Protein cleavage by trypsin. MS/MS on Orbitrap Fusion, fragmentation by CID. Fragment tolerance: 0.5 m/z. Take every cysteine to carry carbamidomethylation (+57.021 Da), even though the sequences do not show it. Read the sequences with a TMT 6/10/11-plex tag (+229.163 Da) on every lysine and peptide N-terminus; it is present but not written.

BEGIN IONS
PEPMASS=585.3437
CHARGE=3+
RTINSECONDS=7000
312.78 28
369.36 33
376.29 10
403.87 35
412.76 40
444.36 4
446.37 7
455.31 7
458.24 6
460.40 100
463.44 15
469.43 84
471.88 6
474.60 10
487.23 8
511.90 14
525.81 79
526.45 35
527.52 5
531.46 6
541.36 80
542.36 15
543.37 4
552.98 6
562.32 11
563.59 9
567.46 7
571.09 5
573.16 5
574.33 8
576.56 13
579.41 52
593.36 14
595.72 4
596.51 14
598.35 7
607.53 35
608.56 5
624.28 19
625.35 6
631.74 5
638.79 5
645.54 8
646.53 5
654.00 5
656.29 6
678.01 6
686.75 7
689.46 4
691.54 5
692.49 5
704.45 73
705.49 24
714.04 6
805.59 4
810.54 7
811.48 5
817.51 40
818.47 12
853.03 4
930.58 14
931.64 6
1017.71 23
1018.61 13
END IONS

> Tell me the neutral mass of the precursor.
That works out to 1753.009 Da: (m/z − 1.00728) × 3.

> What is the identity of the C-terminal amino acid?
Arginine [R].

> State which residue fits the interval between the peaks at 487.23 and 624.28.
The residue matching the gap of 137.05 is histidine (H), residue mass 137.06.

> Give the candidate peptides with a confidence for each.
GAEHLSLLYPVAVR
Confidence: high, 99%

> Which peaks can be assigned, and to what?
312.78: b4(2+)
369.36: b5(2+)
412.76: b6(2+)
444.36: y4
469.43: b7(2+)
487.23: b3
525.81: b8(2+)
541.36: y5
542.36: y5 isotope
579.41: precursor-18(3+)
607.53: b9(2+)
624.28: b4
704.45: y6
817.51: y7
818.47: y7 isotope
930.58: y8
931.64: y8 isotope
1017.71: y9
1018.61: y9 isotope

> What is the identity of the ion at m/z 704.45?
At m/z 704.45: y6, corresponding to the last 6 residues (YPVAVR), charge 1+.

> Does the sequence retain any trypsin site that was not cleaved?
No missed cleavages.

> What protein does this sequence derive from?
SH2 domain-containing adapter protein B (SHB, Q15464), residues 494 to 507.